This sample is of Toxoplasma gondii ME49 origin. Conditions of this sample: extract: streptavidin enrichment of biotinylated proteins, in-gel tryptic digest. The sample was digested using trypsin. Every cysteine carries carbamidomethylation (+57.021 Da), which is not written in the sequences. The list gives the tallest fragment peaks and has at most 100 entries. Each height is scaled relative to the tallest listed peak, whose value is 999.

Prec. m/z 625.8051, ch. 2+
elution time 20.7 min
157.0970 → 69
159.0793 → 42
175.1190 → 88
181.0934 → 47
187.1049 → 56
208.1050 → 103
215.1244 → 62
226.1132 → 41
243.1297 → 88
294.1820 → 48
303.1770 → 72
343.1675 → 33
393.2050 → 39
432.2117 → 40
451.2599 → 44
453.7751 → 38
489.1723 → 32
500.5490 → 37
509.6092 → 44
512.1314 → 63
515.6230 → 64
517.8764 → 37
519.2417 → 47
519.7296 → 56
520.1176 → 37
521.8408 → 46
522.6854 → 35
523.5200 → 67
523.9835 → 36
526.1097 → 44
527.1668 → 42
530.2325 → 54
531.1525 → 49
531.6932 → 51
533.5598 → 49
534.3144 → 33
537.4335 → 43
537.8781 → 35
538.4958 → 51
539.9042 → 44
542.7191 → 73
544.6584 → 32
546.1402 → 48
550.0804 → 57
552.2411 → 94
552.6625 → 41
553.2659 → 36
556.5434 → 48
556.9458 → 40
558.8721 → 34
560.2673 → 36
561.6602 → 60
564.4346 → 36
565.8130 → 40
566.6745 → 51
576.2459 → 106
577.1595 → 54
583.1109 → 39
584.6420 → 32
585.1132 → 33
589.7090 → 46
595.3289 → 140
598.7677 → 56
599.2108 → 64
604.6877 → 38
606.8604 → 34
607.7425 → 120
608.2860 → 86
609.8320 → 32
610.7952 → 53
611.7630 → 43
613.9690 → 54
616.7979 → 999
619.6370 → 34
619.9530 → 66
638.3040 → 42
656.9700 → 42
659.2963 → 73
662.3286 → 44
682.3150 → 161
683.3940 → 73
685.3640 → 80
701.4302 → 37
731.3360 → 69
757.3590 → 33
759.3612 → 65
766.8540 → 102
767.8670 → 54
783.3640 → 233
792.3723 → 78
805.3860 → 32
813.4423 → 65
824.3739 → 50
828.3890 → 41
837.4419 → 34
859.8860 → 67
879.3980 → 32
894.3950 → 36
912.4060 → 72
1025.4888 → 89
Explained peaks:
y1	175.12
y2	303.18
y5	682.32
y6	783.36
y7	912.41
y8	1025.49
y7-H2O	894.40
y9-NH3²⁺	553.27
b2-H2O	208.11
parent-H2O²⁺	616.80
Assignment: QPLETSYEQR, secure
PTMs: none; Molecular formula: C53H83N15O20; Theoretical neutral mass: 1249.5939 Da; Matched intensity: 29%; Bonds covered: 6 of 9; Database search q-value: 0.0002; Protein: Citrate synthase (TGME49_263130, A0A125YJE0); Location: 218-227; Neutral mass: 1249.596 Da; Order taken from the database: Q1-P2, S6-E8